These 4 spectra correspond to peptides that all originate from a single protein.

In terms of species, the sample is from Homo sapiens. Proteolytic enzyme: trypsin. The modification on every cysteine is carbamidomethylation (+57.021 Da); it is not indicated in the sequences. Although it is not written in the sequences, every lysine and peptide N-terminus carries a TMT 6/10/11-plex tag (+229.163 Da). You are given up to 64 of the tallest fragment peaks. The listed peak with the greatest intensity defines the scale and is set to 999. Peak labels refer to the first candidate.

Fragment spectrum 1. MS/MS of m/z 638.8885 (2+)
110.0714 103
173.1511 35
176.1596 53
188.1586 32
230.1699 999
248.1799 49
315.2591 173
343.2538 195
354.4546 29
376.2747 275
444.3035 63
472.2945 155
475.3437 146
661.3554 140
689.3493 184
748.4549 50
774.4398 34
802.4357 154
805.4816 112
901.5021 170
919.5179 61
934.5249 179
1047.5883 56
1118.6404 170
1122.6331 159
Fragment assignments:
m/z 376.2747: y1
m/z 475.3437: y2
m/z 748.4549: y4
m/z 805.4816: y5
m/z 934.5249: y6
m/z 343.2538: b1
m/z 472.2945: b2
m/z 689.3493: b4
m/z 802.4357: b5
m/z 901.5021: b6
m/z 315.2591: a1
m/z 444.3035: a2
m/z 661.3554: a4
m/z 774.4398: a5
m/z 230.1699: intact tag
Candidate sequences:
  IEGCLVK: high

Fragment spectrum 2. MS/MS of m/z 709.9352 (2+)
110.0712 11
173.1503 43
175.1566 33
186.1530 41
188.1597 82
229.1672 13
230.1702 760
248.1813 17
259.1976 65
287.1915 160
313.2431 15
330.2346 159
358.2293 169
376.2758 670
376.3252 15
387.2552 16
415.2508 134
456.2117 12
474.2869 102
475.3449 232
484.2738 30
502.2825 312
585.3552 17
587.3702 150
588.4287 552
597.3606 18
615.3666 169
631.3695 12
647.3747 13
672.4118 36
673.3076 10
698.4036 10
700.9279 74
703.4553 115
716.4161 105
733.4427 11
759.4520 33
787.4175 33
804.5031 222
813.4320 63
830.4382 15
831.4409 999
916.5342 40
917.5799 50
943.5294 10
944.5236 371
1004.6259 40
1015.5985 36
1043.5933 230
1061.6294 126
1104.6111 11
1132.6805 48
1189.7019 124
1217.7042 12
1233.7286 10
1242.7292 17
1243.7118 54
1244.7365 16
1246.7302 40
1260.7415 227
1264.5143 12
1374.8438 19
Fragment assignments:
m/z 376.2758: y1
m/z 475.3449: y2
m/z 588.4287: y3
m/z 703.4553: y4
m/z 804.5031: y5
m/z 917.5799: y6
m/z 1004.6259: y7
m/z 1132.6805: y9
m/z 287.1915: b1
m/z 358.2293: b2
m/z 415.2508: b3
m/z 502.2825: b4
m/z 615.3666: b5
m/z 716.4161: b6
m/z 831.4409: b7
m/z 944.5236: b8
m/z 1043.5933: b9
m/z 484.2738: b4-H2O
m/z 597.3606: b5-H2O
m/z 698.4036: b6-H2O
m/z 813.4320: b7-H2O
m/z 259.1976: a1
m/z 330.2346: a2
m/z 387.2552: a3
m/z 474.2869: a4
m/z 587.3702: a5
m/z 916.5342: a8
m/z 1015.5985: a9
m/z 700.9279: parent-H2O 2+
m/z 230.1702: intact tag
Candidate sequences:
  GAGSITDLVK: high

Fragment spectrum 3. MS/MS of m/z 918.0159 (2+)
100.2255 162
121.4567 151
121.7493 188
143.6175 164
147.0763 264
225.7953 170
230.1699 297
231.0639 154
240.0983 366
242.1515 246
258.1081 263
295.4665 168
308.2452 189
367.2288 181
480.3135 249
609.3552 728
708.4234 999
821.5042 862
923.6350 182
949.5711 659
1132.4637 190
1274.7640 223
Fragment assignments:
m/z 147.0763: y1
m/z 367.2288: b1
m/z 480.3135: b2
m/z 609.3552: b3
m/z 708.4234: b4
m/z 821.5042: b5
m/z 949.5711: b6
m/z 258.1081: y2-H2O
m/z 242.1515: int LQ
m/z 230.1699: intact tag
Candidate sequences:
  HLEVLQQQLLQEQ: high

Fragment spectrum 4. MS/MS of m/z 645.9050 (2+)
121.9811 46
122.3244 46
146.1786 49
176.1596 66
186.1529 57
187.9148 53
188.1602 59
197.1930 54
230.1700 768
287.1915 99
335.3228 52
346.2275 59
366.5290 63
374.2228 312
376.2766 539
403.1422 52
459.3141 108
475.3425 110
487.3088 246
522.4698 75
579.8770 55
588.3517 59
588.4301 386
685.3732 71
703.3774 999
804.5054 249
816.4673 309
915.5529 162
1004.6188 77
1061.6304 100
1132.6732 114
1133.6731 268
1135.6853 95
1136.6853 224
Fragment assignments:
m/z 376.2766: y1
m/z 475.3425: y2
m/z 588.4301: y3
m/z 804.5054: y5
m/z 1004.6188: y7
m/z 287.1915: b1
m/z 374.2228: b2
m/z 487.3088: b3
m/z 588.3517: b4
m/z 703.3774: b5
m/z 816.4673: b6
m/z 685.3732: b5-H2O
m/z 346.2275: a2
m/z 459.3141: a3
m/z 230.1700: intact tag
Candidate sequences:
  GSITDLVK: high

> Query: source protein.
Mitogen-activated protein kinase kinase kinase kinase 4 (MAP4K4, O95819).

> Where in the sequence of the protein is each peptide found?
GAGSITDLVK (109-118), GSITDLVK (111-118), IEGCLVK (266-272), HLEVLQQQLLQEQ (478-490).

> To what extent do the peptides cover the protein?
Residues covered: 30; residues in the protein: 1239; coverage: 2%.